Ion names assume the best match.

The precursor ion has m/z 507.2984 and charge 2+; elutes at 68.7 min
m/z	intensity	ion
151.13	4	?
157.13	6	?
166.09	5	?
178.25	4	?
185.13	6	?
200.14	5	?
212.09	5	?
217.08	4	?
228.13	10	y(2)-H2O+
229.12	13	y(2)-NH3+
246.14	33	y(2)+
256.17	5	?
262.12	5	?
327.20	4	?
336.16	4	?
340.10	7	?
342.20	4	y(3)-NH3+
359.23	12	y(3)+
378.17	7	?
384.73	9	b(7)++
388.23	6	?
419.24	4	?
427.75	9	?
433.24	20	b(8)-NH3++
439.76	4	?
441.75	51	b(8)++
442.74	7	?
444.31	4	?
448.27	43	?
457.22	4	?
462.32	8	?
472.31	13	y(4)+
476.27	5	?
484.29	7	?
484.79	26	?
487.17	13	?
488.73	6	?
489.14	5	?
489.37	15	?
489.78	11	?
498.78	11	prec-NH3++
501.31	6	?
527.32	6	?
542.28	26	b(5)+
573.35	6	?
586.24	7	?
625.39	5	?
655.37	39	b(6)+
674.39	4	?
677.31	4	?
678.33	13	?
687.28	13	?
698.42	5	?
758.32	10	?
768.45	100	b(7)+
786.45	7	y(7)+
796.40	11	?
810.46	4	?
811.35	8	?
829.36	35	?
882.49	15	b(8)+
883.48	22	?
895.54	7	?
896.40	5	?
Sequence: ARAGWLLNL
Est. probability: 99%
Calculated monoisotopic mass: 1012.5818 Da; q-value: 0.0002; Stretches of unproven order: A1-R2, A3-W5

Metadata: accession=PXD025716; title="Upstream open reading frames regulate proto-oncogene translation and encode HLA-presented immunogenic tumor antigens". Sample: Homo sapiens. Sample conditions: material: CD34-enriched hematopoietic progenitor cells from mobilized blood; clinical group: benign (no hematological malignancy); extract: HLA class I peptides (W6/32 immunoaffinity); method: nano-LC-MS/MS, Orbitrap Fusion Lumos, CID, positive. Digestion: none; peptides measured without protease treatment. MS2 fragmentation method: CID.